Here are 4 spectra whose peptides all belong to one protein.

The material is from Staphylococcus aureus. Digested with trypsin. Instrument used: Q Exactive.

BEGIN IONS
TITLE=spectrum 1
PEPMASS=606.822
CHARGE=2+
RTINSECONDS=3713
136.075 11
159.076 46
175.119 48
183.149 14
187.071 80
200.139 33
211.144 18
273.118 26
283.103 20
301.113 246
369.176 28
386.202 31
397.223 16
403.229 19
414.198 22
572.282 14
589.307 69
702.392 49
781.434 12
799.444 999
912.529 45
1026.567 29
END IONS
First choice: DANIPIWLDR (0.99)
Annotation: y1 = 175.119, y3 = 403.229, y4 = 589.307, y5 = 702.392, y6 = 799.444, y7 = 912.529, y8 = 1026.567, b2 = 187.071, b3 = 301.113, b4 = 414.198, y3-NH3 = 386.202, y4-NH3 = 572.282, y6-H2O = 781.434, b3-H2O = 283.103, a2 = 159.076, a3 = 273.118, internal IP-CO = 183.149, internal IP = 211.144, internal PIW = 397.223

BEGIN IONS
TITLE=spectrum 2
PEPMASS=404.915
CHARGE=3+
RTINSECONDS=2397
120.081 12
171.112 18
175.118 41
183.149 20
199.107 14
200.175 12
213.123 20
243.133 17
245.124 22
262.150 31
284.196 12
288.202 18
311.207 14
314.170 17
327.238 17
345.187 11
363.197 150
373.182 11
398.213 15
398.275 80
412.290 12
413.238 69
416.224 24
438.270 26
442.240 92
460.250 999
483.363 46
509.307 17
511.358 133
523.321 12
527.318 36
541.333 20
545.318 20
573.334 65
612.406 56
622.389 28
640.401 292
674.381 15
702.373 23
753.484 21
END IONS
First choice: KVVAIEIPTSR (0.99)
Annotation: y1 = 175.118, y2 = 262.150, y3 = 363.197, y4 = 460.250, y5 = 573.334, y6 = 702.373, b3 = 327.238, b4 = 398.275, b5 = 511.358, b6 = 640.401, b7 = 753.484, y2-NH3 = 245.124, y3-H2O = 345.187, y4-H2O = 442.240, b6-H2O = 622.389, a2 = 200.175, a5 = 483.363, a6 = 612.406, internal VA = 171.112, internal PT = 199.107, internal IE = 243.133, internal VAI = 284.196, internal AIE = 314.170, internal VAIE = 413.238

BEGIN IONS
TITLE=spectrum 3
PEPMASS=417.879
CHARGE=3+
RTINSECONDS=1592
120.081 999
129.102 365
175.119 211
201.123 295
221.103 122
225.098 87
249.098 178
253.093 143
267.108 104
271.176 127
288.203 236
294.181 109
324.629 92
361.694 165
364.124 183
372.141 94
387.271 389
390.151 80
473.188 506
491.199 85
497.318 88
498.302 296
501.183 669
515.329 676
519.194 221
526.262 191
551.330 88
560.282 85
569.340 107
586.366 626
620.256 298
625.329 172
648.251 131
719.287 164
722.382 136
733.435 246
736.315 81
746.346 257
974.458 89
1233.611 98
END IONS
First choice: EHDHFAQVLR (0.99)
Annotation: y1 = 175.119, y2 = 288.203, y3 = 387.271, y4 = 515.329, y5 = 586.366, y6 = 733.435, b2 = 267.108, b4 = 519.194, y2-NH3 = 271.176, y4-H2O = 497.318, y4-NH3 = 498.302, y5-NH3 = 569.340, b2-H2O = 249.098, b3-H2O = 364.124, b4-H2O = 501.183, b5-H2O = 648.251, b5-H2O^2 = 324.629, b6-H2O = 719.287, a4 = 491.199, internal HD-CO = 225.098, internal HD = 253.093, internal HDH = 390.151, Imm-F = 120.081

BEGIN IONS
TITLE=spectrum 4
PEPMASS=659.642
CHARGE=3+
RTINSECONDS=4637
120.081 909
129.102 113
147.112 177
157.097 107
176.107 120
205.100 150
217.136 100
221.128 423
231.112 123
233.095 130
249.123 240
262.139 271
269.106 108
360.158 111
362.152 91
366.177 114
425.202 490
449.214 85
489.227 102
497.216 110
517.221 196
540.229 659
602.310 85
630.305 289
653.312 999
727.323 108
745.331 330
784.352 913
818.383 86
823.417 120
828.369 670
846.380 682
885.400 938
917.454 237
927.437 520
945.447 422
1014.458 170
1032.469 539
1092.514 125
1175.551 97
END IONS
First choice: TFMHLDTVFTMIDYDK (0.99)
Annotation: y1 = 147.112, y2 = 262.139, y3 = 425.202, y4 = 540.229, y5 = 653.312, y6 = 784.352, y7 = 885.400, y8 = 1032.469, b2 = 249.123, b4 = 517.221, b5 = 630.305, b6 = 745.331, b7 = 846.380, b8 = 945.447, b9 = 1092.514, y1-H2O = 129.102, y8-H2O = 1014.458, b2-H2O = 231.112, b3-H2O = 362.152, b6-H2O = 727.323, b7-H2O = 828.369, b8-H2O = 927.437, b10-H2O = 1175.551, a2 = 221.128, a4 = 489.227, a5 = 602.310, a7 = 818.383, a8 = 917.454, internal TM-CO = 205.100, internal TM = 233.095, internal MH = 269.106, internal MID = 360.158, internal HLD = 366.177, internal MHLD = 497.216, Imm-F = 120.081

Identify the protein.
Arginine deiminase (arcA, P63553).

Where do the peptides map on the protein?
EHDHFAQVLR (52-61), DANIPIWLDR (199-208), KVVAIEIPTSR (257-267), TFMHLDTVFTMIDYDK (268-283).

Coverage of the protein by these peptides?
Residue count: 47 covered of 411 total (11%).